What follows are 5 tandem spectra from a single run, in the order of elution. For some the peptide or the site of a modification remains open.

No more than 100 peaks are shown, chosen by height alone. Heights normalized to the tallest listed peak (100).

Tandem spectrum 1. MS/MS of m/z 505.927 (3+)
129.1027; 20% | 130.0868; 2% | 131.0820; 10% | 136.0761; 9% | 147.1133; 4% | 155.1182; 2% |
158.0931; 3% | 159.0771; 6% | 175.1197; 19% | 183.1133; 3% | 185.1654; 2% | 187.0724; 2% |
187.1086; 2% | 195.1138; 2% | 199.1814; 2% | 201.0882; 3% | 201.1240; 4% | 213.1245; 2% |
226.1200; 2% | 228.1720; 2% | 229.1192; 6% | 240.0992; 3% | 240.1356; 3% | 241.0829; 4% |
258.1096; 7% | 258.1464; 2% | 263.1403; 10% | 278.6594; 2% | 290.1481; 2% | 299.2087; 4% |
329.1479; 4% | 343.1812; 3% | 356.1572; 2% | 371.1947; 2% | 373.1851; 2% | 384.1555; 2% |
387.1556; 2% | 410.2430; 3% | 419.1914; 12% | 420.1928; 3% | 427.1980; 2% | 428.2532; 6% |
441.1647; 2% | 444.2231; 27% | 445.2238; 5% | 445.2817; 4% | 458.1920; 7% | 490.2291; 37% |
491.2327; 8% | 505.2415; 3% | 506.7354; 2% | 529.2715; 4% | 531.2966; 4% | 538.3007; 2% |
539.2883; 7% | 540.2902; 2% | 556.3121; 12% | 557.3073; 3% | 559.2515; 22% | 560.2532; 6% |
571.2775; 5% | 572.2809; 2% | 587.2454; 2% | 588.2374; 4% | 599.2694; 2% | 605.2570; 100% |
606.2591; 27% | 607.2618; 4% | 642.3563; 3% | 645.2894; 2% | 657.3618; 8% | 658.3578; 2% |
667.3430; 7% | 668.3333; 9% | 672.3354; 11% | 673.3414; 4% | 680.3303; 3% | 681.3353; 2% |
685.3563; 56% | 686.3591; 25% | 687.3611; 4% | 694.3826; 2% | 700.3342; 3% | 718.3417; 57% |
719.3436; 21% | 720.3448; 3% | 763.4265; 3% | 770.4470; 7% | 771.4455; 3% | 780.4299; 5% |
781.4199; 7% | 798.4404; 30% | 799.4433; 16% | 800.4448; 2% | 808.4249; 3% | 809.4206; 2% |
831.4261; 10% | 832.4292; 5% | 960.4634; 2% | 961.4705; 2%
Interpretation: KVAEQELLDAS(+27.99)ER
Est. probability: 90%
PTMs: formylation on S11
Bond coverage: 10 of 12
Order taken from the database: K1-V2, S11-E12
Peak identities:
m/z 158.09: y(1)-NH3
m/z 159.08: internal-DA-CO
m/z 175.12: y(1)
m/z 187.07: internal-DA
m/z 201.09: internal-AE
m/z 201.12: internal-LD-CO
m/z 228.17: b(2)
m/z 229.12: internal-LD
m/z 240.10: internal-EQ-H2O
m/z 258.11: internal-EQ
m/z 278.66: b(5)(2+)
m/z 299.21: b(3)
m/z 329.15: internal-AEQ
m/z 343.18: b(6)(2+)
m/z 371.19: internal-QEL
m/z 387.16: internal-EQE
m/z 410.24: b(4)-H2O
m/z 419.19: y(3)
m/z 420.19: y(3) isotope
m/z 428.25: b(4)
m/z 458.19: internal-AEQE
m/z 490.23: y(4)
m/z 491.23: y(4) isotope
m/z 538.30: b(5)-H2O
m/z 539.29: b(5)-NH3
m/z 540.29: b(5)-NH3 isotope
m/z 556.31: b(5)
m/z 587.25: y(5)-H2O
m/z 605.26: y(5)
m/z 606.26: y(5) isotope
m/z 607.26: y(5) 2nd isotope
m/z 657.36: a(6)
m/z 667.34: b(6)-H2O
m/z 668.33: b(6)-NH3
m/z 685.36: b(6)
m/z 686.36: b(6) isotope
m/z 687.36: b(6) 2nd isotope
m/z 700.33: y(6)-H2O
m/z 718.34: y(6)
m/z 719.34: y(6) isotope
m/z 720.34: y(6) 2nd isotope
m/z 770.45: a(7)
m/z 771.45: a(7) isotope
m/z 780.43: b(7)-H2O
m/z 781.42: b(7)-NH3
m/z 798.44: b(7)
m/z 799.44: b(7) isotope
m/z 800.44: b(7) 2nd isotope
m/z 831.43: y(7)
m/z 832.43: y(7) isotope
m/z 960.46: y(8)
m/z 961.47: y(8) isotope

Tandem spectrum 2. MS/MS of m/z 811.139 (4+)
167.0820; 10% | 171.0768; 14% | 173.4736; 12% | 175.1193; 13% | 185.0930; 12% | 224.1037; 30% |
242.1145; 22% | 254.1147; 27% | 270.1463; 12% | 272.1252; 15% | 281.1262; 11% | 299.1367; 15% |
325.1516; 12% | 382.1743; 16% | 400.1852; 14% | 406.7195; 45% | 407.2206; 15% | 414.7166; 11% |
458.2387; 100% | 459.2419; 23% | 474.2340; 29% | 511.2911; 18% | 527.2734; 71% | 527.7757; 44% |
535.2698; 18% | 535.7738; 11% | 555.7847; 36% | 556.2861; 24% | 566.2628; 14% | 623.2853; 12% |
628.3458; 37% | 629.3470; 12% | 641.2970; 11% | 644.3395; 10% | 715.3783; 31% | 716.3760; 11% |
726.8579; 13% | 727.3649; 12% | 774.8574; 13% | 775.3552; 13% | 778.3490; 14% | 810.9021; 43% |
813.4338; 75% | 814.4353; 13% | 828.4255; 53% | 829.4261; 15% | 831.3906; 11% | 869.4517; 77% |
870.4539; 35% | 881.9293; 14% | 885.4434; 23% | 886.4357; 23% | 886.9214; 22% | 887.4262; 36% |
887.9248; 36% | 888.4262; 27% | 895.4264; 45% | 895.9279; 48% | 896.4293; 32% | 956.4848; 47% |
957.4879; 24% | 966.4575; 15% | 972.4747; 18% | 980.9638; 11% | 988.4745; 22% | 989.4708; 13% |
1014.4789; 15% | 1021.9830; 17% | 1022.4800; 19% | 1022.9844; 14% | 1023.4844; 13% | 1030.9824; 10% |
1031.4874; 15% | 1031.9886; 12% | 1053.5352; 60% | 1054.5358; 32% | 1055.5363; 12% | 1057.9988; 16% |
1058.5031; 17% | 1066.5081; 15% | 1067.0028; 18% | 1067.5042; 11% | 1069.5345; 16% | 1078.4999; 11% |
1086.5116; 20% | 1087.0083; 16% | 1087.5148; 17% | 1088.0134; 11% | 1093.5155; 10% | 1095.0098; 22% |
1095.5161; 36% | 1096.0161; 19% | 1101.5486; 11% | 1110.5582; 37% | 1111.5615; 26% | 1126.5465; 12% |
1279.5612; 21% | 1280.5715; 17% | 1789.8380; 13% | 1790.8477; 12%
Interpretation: GPSGPP(+15.99)GP(+15.99)DGNKGEP(+15.99)GVLGAP(+15.99)GTAGPSGPSGLPGER
Est. probability: 60%
Next best: GPSGP(+15.99)P(+15.99)GPDGNKGEP(+15.99)GVLGAP(+15.99)GTAGPSGPSGLPGER (10%)
Too few site-determining ions to place the modification firmly.
Peak identities (best match):
m/z 167.08: internal-PS-H2O
m/z 171.08: internal-P(+15.99)G
m/z 175.12: y(1)
m/z 185.09: internal-PS
m/z 224.10: b(3)-H2O
m/z 242.11: b(3)
m/z 254.11: internal-P(+15.99)GT-H2O
m/z 270.15: internal-P(+15.99)GV
m/z 272.13: internal-P(+15.99)GT
m/z 281.13: b(4)-H2O
m/z 299.14: b(4)
m/z 325.15: internal-GPP(+15.99)G
m/z 400.19: internal-P(+15.99)GTAG
m/z 406.72: y(8)(2+)
m/z 407.22: y(8)(2+) isotope
m/z 458.24: y(4)
m/z 459.24: y(4) isotope
m/z 511.29: internal-P(+15.99)GVLGA
m/z 527.27: y(11)(2+)
m/z 527.78: y(11)(2+) isotope
m/z 555.78: y(12)(2+)
m/z 556.29: y(12)(2+) isotope
m/z 566.26: b(7)
m/z 628.35: y(6)
m/z 629.35: y(6) isotope
m/z 715.38: y(7)
m/z 716.38: y(7) isotope
m/z 726.86: y(16)(2+)
m/z 727.36: y(16)(2+) isotope
m/z 774.86: b(17)(2+)
m/z 775.36: b(17)(2+) isotope
m/z 831.39: b(18)(2+)
m/z 869.45: y(9)
m/z 870.45: y(9) isotope
m/z 886.92: b(20)-NH3(2+)
m/z 887.43: b(20)-NH3(2+) isotope
m/z 887.92: b(20)-NH3(2+) 2nd isotope
m/z 888.43: b(20)-NH3(2+) 3rd isotope
m/z 895.43: b(20)(2+)
m/z 895.93: b(20)(2+) isotope
m/z 896.43: b(20)(2+) 2nd isotope
m/z 956.48: y(10)
m/z 957.49: y(10) isotope
m/z 1021.98: b(23)-H2O(2+)
m/z 1022.48: b(23)-H2O(2+) isotope
m/z 1022.98: b(23)-H2O(2+) 2nd isotope
m/z 1023.48: b(23)-H2O(2+) 3rd isotope
m/z 1030.98: b(23)(2+)
m/z 1031.49: b(23)(2+) isotope
m/z 1031.99: b(23)(2+) 2nd isotope
m/z 1053.54: y(11)
m/z 1054.54: y(11) isotope
m/z 1055.54: y(11) 2nd isotope
m/z 1058.00: b(24)-NH3(2+)
m/z 1058.50: b(24)-NH3(2+) isotope
m/z 1066.51: b(24)(2+)
m/z 1067.00: b(24)(2+) isotope
m/z 1067.50: b(24)(2+) 2nd isotope
m/z 1086.51: b(25)-NH3(2+)
m/z 1087.01: b(25)-NH3(2+) isotope
m/z 1087.51: b(25)-NH3(2+) 2nd isotope
m/z 1088.01: b(25)-NH3(2+) 3rd isotope
m/z 1095.01: b(25)(2+)
m/z 1095.52: b(25)(2+) isotope
m/z 1096.02: b(25)(2+) 2nd isotope
m/z 1110.56: y(12)
m/z 1111.56: y(12) isotope
m/z 1279.56: b(14)
m/z 1280.57: b(14) isotope
m/z 1789.84: b(20)
m/z 1790.85: b(20) isotope

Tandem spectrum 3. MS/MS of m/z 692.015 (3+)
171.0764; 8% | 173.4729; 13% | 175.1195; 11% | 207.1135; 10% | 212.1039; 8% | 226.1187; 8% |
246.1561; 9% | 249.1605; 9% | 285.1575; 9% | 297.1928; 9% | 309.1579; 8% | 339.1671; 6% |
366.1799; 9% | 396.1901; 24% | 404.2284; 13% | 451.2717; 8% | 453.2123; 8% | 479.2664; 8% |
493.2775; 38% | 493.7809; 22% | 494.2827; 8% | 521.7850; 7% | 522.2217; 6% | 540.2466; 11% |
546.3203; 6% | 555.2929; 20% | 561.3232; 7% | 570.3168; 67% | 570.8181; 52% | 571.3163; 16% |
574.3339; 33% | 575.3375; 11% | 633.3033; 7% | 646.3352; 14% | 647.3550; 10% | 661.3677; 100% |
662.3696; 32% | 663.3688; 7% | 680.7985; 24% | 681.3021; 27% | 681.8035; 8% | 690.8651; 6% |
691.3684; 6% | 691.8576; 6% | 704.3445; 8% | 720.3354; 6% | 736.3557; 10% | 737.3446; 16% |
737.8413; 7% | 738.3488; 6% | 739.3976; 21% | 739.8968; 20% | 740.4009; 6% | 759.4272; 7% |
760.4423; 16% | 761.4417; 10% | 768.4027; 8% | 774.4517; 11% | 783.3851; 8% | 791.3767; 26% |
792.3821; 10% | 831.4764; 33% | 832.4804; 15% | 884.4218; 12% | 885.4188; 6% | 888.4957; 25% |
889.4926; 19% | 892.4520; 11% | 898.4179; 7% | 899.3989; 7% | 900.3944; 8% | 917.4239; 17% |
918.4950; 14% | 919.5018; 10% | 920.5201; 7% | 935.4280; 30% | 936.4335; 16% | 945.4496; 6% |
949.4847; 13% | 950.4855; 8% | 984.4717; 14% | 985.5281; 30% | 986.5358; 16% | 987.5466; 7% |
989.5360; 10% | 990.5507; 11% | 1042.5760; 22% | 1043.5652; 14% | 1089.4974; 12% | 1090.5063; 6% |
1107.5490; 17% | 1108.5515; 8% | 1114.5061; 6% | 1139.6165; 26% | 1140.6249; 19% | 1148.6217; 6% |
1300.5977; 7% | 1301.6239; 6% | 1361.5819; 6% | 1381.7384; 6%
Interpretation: GSP(+15.99)GPQGPP(+15.99)GAPGPGGISGITGAR
Est. probability: 65%
Peak identities:
m/z 171.08: internal-P(+15.99)G
m/z 175.12: y(1)
m/z 212.10: internal-GPG
m/z 226.12: internal-PQ
m/z 246.16: y(2)
m/z 309.16: internal-PGPG
m/z 339.17: internal-PP(+15.99)GA
m/z 366.18: internal-PGPGG
m/z 396.19: internal-P(+15.99)GPQ
m/z 404.23: y(4)
m/z 453.21: internal-P(+15.99)GPQG
m/z 479.27: internal-PGPGGI
m/z 493.28: y(11)(2+)
m/z 493.78: y(11)(2+) isotope
m/z 494.28: y(11)(2+) 2nd isotope
m/z 521.79: y(12)(2+)
m/z 540.25: b(6)
m/z 570.32: y(13)(2+)
m/z 570.82: y(13)(2+) isotope
m/z 571.32: y(13)(2+) 2nd isotope
m/z 574.33: y(6)
m/z 575.34: y(6) isotope
m/z 661.37: y(7)
m/z 662.37: y(7) isotope
m/z 663.37: y(7) 2nd isotope
m/z 739.40: y(17)(2+)
m/z 739.90: y(17)(2+) isotope
m/z 740.40: y(17)(2+) 2nd isotope
m/z 774.45: y(8)
m/z 831.48: y(9)
m/z 832.48: y(9) isotope
m/z 888.50: y(10)
m/z 889.49: y(10) isotope
m/z 917.42: b(11)-H2O
m/z 935.43: b(11)
m/z 936.43: b(11) isotope
m/z 1042.58: y(12)
m/z 1089.50: b(13)
m/z 1090.51: b(13) isotope
m/z 1139.62: y(13)
m/z 1140.62: y(13) isotope
m/z 1300.60: b(16)

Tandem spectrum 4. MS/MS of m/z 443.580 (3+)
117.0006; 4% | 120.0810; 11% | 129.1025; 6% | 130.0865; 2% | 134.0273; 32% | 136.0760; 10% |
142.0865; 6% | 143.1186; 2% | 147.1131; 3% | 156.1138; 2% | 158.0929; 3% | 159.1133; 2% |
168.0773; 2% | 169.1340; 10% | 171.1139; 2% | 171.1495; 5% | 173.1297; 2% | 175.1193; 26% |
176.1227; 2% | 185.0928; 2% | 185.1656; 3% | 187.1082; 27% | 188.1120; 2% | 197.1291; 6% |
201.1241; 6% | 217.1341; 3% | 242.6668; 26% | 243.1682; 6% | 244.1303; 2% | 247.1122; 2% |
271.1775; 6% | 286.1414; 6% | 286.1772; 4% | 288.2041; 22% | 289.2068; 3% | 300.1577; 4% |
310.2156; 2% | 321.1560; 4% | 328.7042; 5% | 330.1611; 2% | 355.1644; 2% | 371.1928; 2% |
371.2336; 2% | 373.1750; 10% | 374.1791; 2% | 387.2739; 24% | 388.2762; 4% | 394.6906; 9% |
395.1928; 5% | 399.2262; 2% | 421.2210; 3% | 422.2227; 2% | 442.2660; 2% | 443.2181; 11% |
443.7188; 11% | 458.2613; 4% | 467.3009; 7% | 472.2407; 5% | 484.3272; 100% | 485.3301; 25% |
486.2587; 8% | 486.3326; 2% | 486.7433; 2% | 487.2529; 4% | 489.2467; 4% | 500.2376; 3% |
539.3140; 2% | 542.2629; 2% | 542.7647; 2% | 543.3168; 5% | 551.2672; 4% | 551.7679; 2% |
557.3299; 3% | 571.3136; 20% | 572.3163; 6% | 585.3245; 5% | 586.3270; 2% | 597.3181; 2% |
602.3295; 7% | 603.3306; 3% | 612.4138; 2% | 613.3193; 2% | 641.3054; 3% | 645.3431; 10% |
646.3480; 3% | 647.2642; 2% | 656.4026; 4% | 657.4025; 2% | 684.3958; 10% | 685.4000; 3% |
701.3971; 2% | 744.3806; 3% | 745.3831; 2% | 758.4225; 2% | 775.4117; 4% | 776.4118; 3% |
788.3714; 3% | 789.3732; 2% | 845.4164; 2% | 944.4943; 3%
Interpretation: VVK(+58.01)GELC(+58.01)PVLR
Est. probability: 75%
Peak identities:
m/z 158.09: y(1)-NH3
m/z 169.13: internal-PV-CO
m/z 171.15: a(2)
m/z 175.12: y(1)
m/z 176.12: y(1) isotope
m/z 197.13: internal-PV
m/z 242.67: y(4)(2+)
m/z 243.17: y(4)(2+) isotope
m/z 244.13: internal-K(+58.01)G
m/z 271.18: y(2)-NH3
m/z 286.18: internal-VK(+58.01)
m/z 288.20: y(2)
m/z 289.21: y(2) isotope
m/z 300.16: internal-GEL
m/z 310.22: internal-PVL
m/z 355.16: internal-K(+58.01)GE-H2O
m/z 373.18: internal-K(+58.01)GE
m/z 374.18: internal-K(+58.01)GE isotope
m/z 387.27: y(3)
m/z 388.28: y(3) isotope
m/z 467.30: y(4)-NH3
m/z 472.24: internal-VK(+58.01)GE
m/z 484.33: y(4)
m/z 485.33: y(4) isotope
m/z 486.26: internal-K(+58.01)GEL
m/z 486.33: y(4) 2nd isotope
m/z 543.32: a(5)
m/z 571.31: b(5)
m/z 572.32: b(5) isotope
m/z 645.34: y(5)
m/z 646.35: y(5) isotope
m/z 656.40: a(6)
m/z 657.40: a(6) isotope
m/z 684.40: b(6)
m/z 685.40: b(6) isotope
m/z 758.42: y(6)
m/z 845.42: b(7)
m/z 944.49: y(8)

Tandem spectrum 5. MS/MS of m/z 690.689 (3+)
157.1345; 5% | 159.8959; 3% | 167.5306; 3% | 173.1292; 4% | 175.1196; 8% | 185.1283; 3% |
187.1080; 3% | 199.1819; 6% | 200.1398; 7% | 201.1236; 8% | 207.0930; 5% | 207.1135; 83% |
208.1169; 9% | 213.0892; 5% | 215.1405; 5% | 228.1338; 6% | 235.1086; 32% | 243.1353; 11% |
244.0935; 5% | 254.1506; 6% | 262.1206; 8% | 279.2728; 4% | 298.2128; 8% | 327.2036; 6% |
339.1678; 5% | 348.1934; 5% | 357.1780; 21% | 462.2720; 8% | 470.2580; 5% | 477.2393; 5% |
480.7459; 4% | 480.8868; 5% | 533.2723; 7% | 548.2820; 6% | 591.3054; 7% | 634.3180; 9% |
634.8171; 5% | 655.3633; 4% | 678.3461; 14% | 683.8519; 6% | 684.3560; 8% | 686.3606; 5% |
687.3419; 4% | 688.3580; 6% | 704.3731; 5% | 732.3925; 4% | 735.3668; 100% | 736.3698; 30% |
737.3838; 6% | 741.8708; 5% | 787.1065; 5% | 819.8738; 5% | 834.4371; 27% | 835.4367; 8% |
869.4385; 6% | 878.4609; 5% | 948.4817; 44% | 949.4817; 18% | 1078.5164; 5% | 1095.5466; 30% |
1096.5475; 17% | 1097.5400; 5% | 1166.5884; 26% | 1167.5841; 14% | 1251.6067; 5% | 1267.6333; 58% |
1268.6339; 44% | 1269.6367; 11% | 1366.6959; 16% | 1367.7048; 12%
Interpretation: SFLENLVTAFNVGSEK(+58.01)TR
Est. probability: 75%
Peak identities:
m/z 173.13: internal-VT-CO
m/z 175.12: y(1)
m/z 200.14: internal-NL-CO
m/z 201.12: internal-VT
m/z 207.11: a(2)
m/z 208.12: a(2) isotope
m/z 215.14: internal-LE-CO
m/z 228.13: internal-NL
m/z 235.11: b(2)
m/z 243.14: internal-LE
m/z 244.09: internal-EN
m/z 262.12: internal-FN
m/z 327.20: internal-NLV
m/z 339.17: internal-LEN-H2O
m/z 348.19: b(3)
m/z 357.18: internal-LEN
m/z 462.27: y(3)
m/z 477.24: b(4)
m/z 548.28: y(9)(2+)
m/z 591.31: y(4)
m/z 634.32: y(11)(2+)
m/z 634.82: y(11)(2+) isotope
m/z 678.35: y(5)
m/z 683.85: y(12)(2+)
m/z 684.36: y(12)(2+) isotope
m/z 686.36: b(6)-H2O
m/z 687.34: b(6)-NH3
m/z 704.37: b(6)
m/z 735.37: y(6)
m/z 736.37: y(6) isotope
m/z 834.44: y(7)
m/z 835.44: y(7) isotope
m/z 948.48: y(8)
m/z 949.48: y(8) isotope
m/z 1078.52: y(9)-NH3
m/z 1095.55: y(9)
m/z 1096.55: y(9) isotope
m/z 1166.59: y(10)
m/z 1167.58: y(10) isotope
m/z 1267.63: y(11)
m/z 1268.63: y(11) isotope
m/z 1269.64: y(11) 2nd isotope
m/z 1366.70: y(12)
m/z 1367.70: y(12) isotope

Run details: Taxon: Sus scrofa. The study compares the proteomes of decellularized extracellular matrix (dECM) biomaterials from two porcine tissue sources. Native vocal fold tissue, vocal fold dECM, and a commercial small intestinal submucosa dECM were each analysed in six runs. The sample was digested using trypsin. Spectra were acquired on Orbitrap Fusion.